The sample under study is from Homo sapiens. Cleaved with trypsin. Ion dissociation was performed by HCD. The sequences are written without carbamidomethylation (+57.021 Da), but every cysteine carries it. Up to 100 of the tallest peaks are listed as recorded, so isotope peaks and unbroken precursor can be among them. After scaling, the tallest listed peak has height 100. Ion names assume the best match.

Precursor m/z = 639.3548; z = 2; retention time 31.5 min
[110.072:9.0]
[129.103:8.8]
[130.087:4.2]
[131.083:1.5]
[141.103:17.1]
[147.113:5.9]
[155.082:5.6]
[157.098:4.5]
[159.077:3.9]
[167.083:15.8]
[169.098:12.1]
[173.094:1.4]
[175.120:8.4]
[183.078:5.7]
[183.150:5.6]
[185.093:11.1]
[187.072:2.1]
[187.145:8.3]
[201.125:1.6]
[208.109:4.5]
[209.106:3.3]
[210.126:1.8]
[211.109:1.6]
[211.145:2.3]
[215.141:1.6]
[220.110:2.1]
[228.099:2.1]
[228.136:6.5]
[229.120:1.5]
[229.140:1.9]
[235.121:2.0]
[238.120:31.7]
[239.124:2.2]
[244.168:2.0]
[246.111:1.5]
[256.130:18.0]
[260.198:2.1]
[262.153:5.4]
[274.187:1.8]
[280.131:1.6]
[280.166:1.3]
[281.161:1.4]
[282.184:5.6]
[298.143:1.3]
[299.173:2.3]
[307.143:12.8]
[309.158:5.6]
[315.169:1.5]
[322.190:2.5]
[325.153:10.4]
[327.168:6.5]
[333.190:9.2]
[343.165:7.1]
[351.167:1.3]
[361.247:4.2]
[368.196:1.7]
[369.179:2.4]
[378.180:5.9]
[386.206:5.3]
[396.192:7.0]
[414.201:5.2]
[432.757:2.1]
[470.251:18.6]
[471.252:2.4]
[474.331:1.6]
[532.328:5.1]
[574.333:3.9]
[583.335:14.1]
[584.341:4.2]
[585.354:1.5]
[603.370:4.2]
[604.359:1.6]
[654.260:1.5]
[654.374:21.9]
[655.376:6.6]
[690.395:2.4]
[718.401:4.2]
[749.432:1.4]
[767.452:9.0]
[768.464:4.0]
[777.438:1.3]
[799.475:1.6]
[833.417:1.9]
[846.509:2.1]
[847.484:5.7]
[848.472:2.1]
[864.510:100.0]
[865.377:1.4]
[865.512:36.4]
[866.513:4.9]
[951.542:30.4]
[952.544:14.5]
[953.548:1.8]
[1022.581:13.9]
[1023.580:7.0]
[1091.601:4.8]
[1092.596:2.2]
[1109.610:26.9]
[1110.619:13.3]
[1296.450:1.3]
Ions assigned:
ion	m/z
y1	175.12
y2	262.15
y3	333.19
y4	470.25
y5	583.34
y6	654.37
y7	767.45
y8	864.51
y8++	432.76
y9	951.54
y10	1022.58
y11	1109.61
b2	169.10
b3	256.13
b4	327.17
b5	414.20
y8-NH3	847.48
y11-H2O	1091.60
b3-H2O	238.12
b4-H2O	309.16
b5-H2O	396.19
a2	141.10
a3	228.14
a4	299.17
a5	386.21
internal-SA-CO	131.08
internal-PS-CO	157.10
internal-SA	159.08
internal-PS-H2O	167.08
internal-PL-CO	183.15
internal-PS	185.09
internal-HA	209.11
internal-PL	211.15
internal-SAS-H2O	228.10
internal-SAS	246.11
internal-PLA	282.18
internal-ALH	322.19
internal-PSAS	343.17
internal-PLALH	532.33
H immonium	110.07
a3 isotope	229.14
b3-H2O isotope	239.12
y4 isotope	471.25
y5 isotope	584.34
y6 isotope	655.38
y8 isotope	865.51
y8 2nd isotope	866.51
y9 isotope	952.54
y9 2nd isotope	953.55
y10 isotope	1023.58
y11-H2O isotope	1092.60
y11 isotope	1110.62
Peptide matches:
- APSASPLALHASR (prob. 99%)
Elemental formula: C55H92N18O17
Calculated mass: 1276.6888 Da
Precursor mass error: +4.9 ppm
Share of listed intensity explained: 79%
Neutral mass: 1276.695 Da
Order not fixed by the main ion series: A1-P2